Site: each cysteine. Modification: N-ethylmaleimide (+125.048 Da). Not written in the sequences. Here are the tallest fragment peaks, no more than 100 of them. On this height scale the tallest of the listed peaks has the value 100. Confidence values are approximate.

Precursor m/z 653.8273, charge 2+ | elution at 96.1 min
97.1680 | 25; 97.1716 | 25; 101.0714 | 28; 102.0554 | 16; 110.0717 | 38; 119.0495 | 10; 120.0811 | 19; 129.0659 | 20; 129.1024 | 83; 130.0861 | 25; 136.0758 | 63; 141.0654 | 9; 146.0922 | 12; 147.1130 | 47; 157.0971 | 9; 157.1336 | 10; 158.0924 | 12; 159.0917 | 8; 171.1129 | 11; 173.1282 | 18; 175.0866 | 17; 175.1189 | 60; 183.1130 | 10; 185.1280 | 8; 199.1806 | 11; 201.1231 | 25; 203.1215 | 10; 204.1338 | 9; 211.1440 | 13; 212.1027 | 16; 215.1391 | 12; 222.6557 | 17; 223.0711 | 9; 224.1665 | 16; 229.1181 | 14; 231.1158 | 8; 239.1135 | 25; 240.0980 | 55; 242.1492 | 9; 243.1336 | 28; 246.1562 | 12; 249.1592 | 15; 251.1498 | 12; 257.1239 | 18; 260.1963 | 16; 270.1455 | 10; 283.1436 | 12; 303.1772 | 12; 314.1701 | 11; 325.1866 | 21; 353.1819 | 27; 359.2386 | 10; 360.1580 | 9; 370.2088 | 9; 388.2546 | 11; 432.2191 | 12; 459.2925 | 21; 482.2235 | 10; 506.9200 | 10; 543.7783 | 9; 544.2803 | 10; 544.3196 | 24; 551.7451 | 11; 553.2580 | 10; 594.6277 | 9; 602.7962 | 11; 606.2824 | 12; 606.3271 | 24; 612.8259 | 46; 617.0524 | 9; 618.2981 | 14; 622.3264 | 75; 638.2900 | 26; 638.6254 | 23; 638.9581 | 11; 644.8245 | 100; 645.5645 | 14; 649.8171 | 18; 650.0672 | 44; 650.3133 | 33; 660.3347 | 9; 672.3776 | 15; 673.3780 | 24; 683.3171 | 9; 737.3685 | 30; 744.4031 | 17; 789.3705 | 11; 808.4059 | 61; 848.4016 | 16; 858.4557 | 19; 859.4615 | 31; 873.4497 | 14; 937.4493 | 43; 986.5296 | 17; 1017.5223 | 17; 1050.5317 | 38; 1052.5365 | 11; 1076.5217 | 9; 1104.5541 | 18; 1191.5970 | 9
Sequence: QQLEAMM(+15.99)AQLK (99%)
PTMs: oxidation on M7; Calculated monoisotopic mass: 1305.6421 Da; Precursor mass error: -1.6 ppm; Intensity explained: 37%; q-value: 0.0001; Protein match: Dynein heavy chain, cytoplasmic (Dhc64C, P37276); Precursor neutral mass: 1305.640 Da
Peak assignments: y1 = 147.1130; y2 = 260.1963; y3 = 388.2546; y4 = 459.2925; y5 = 606.3271; y6 = 737.3685; y7 = 808.4059; y8 = 937.4493; y9 = 1050.5317; b2 = 257.1239; b3 = 370.2088; y1-H2O = 129.1024; y1-NH3 = 130.0861; y7-CH4SO = 744.4031; y8-CH4SO = 873.4497; y9-CH4SO = 986.5296; b2-H2O = 239.1135; b2-NH3 = 240.0980; b3-NH3 = 353.1819; b4-NH3 = 482.2235; b5-NH3 = 553.2580; b6-H2O = 683.3171; a1 = 101.0714; prec-H2O²⁺ = 644.8245; internal LEA = 314.1701; immonium E = 102.0554

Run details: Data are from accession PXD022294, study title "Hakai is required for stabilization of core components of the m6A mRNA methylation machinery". Material from Drosophila melanogaster was analysed. Recorded for this sample: strain: S2R+; material: cells; genotype: control knockdown (lacZ dsRNA). The digest was prepared with trypsin. Instrument used: Q Exactive Plus. Fragmentation used: HCD.